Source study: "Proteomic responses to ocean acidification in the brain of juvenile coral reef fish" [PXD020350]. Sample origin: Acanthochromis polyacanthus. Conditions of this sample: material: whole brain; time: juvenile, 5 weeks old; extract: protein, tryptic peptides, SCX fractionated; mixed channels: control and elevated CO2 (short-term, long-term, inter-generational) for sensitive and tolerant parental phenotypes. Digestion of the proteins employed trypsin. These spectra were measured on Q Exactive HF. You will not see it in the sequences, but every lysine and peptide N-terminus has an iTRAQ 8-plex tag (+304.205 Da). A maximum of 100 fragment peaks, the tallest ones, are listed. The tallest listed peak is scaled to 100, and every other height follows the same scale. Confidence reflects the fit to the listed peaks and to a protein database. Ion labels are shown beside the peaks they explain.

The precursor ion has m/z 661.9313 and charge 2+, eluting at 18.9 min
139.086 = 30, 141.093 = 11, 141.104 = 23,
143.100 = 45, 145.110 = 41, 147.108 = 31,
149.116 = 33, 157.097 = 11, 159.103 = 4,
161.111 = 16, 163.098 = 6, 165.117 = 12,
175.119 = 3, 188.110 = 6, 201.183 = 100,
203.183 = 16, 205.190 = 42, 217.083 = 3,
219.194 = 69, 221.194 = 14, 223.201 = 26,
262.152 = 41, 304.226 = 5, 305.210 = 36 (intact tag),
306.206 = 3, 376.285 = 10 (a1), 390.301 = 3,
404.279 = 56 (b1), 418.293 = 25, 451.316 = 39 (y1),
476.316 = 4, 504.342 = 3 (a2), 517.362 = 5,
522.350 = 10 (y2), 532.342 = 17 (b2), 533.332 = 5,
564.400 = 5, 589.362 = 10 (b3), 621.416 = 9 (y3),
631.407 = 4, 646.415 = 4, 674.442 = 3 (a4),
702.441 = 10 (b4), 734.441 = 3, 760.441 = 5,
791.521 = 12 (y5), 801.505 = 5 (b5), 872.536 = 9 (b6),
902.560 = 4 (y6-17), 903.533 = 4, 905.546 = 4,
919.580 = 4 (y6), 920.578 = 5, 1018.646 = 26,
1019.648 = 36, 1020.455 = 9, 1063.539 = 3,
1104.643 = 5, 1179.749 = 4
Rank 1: VQGIVAK, probability 99%
Mods: only the fixed ones; Theoretical neutral mass: 1321.8543 Da; Precursor error: -4.7 ppm; Intensity explained: 24%; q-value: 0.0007; Protein: Cellular retinoic acid-binding protein 1 (A0A3Q1F4S7); Location: 125-131